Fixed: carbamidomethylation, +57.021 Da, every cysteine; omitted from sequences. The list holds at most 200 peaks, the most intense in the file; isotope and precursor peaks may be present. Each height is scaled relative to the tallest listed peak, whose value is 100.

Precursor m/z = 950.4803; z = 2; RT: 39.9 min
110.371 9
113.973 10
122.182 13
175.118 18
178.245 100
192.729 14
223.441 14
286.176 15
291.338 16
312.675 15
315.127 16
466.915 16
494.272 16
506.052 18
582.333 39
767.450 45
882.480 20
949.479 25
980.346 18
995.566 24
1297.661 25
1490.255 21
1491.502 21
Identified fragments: y1 = 175.118 | y5 = 582.333 | y7 = 767.450 | y8 = 882.480 | y9 = 995.566 | y12 = 1297.661 | b3 = 286.176
Suggested sequence: AITWMNGMIDGKPVNPR, probability 0.90
Formula: C83H134N24O23S2
Precursor mass error: -1.8 ppm
Matched intensity: 35%
Backbone bonds with an ion: 7 of 16
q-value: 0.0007
Measured neutral mass: 1898.946 Da

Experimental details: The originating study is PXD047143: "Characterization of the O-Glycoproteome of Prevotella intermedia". The sample analysed here came from Prevotella intermedia ATCC 25611 = DSM 20706. Conditions of this sample: strain: ATCC 25611. The proteins were cleaved with trypsin. Recorded on Orbitrap Fusion Lumos.